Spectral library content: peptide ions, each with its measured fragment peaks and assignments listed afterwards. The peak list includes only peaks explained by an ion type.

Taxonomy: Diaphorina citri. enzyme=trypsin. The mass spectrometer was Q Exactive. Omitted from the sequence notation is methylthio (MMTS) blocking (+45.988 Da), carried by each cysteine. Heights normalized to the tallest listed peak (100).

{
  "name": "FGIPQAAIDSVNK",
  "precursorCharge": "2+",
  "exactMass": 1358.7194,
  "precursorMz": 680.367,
  "ms2": [[522.282, 100.0, "y10(2+)+i"], [521.779, 79.9, "y10(2+)"], [129.102, 51.3, "y1-H2O"], [817.439, 51.0, "y8"], [1043.554, 47.9, "y10+i"], [1042.552, 42.4, "y10"], [147.113, 39.0, "y1"], [120.081, 38.5, "Imm-F"], [205.097, 35.2, "b2"], [261.155, 31.6, "y2"], [297.156, 28.8, "internal PQA"], [447.257, 20.5, "y4"], [368.191, 19.4, "internal PQAA"], [746.399, 18.8, "y7"], [513.770, 17.6, "y10-NH3(2+)+i"], [130.086, 17.5, "y1-NH3"], [513.268, 17.2, "y10-NH3(2+)"], [675.362, 14.7, "y6"], [596.303, 13.6, "internal PQAAID"], [562.281, 13.4, "y5"], [101.071, 10.6, "Imm-Q"], [946.498, 10.3, "y9+i"], [244.128, 10.0, "y2-NH3"], [945.488, 9.0, "y9"], [928.468, 8.2, "y9-NH3"], [481.276, 6.9, "internal PQAAI"], [318.180, 6.5, "b3"], [464.244, 5.3, "y9-H2O(2+)"]]
}
Confidence: confident

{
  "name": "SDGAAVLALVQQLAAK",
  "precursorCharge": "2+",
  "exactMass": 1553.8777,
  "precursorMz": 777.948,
  "ms2": [[260.087, 100.0, "b3"], [402.161, 86.7, "b5"], [384.151, 69.6, "b5-H2O"], [941.576, 57.0, "y9"], [757.455, 53.1, "y7"], [1054.657, 48.9, "y10"], [244.093, 46.0, "internal DGA"], [129.102, 45.8, "y1-H2O"], [501.229, 43.1, "b6"], [331.124, 42.9, "b4"], [299.171, 39.8, "internal GAAV"], [483.221, 37.4, "b6-H2O"], [200.103, 37.1, "internal GAA"], [658.390, 36.2, "y6"], [147.113, 36.0, "y1"], [289.185, 34.0, "y3"], [315.130, 34.0, "internal DGAA"], [313.113, 32.3, "b4-H2O"], [203.066, 31.0, "b2"], [218.150, 30.7, "y2"], [473.234, 27.8, "a6"], [284.196, 26.5, "internal AVL"], [402.271, 25.9, "y4"], [870.541, 24.2, "y8"], [185.128, 24.1, "internal LA"], [530.329, 22.6, "y5"], [201.124, 22.5, "y2-NH3"], [374.167, 22.1, "a5"], [129.066, 22.0, "internal GA"], [143.118, 20.4, "internal AV-CO"], [303.130, 20.2, "a4"], [685.351, 18.3, "b8"], [185.165, 17.8, "internal VL-CO"], [257.123, 17.5, "internal QQ"], [228.134, 17.3, "internal VQ"], [130.086, 17.2, "y1-NH3"], [356.194, 16.2, "internal VQQ"], [171.112, 15.9, "internal AV"], [271.177, 15.3, "y3-H2O"], [641.365, 14.8, "y6-NH3"], [242.150, 14.5, "internal QL"], [213.160, 14.2, "internal VL"]]
}
Confidence: confident

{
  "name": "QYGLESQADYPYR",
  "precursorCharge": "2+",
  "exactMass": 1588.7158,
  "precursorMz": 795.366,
  "ms2": [[598.298, 100.0, "y4"], [999.454, 79.4, "y8"], [435.235, 57.1, "y3"], [1298.599, 54.8, "y11"], [264.134, 50.1, "a2"], [786.362, 49.0, "precursor-H2O(2+)"], [1128.497, 44.2, "y9"], [784.362, 29.7, "y6"], [418.209, 23.4, "y3-NH3"], [175.119, 22.7, "y1"], [912.419, 22.0, "y7"], [136.076, 20.4, "Imm-Y"], [349.151, 19.2, "b3"], [292.129, 18.6, "b2"], [713.331, 17.2, "y5"], [143.118, 16.0, "internal GL-CO"], [974.422, 15.6, "b9-H2O"], [275.102, 15.5, "b2-NH3"], [445.209, 15.4, "b4-NH3"], [274.118, 14.5, "b2-H2O"], [1241.583, 13.1, "y10"], [331.140, 12.5, "b3-H2O"], [573.265, 11.2, "b5-H2O"], [332.124, 9.9, "b3-NH3"], [171.113, 9.1, "internal GL"], [444.224, 8.5, "b4-H2O"], [1110.485, 7.3, "y9-H2O"], [574.255, 7.3, "b5-NH3"], [581.271, 6.9, "y4-NH3"], [300.153, 6.1, "internal GLE"], [895.400, 5.9, "y7-NH3"], [1461.654, 5.6, "y12"], [216.098, 5.4, "internal SQ"], [261.123, 5.3, "internal YP"], [233.128, 5.3, "internal YP-CO"], [434.238, 5.1, "a4"], [462.235, 4.9, "b4"], [243.132, 4.1, "internal LE"], [338.183, 3.8, "y2"], [321.156, 3.7, "a3"], [221.092, 3.0, "internal YG"]]
}
Confidence: confident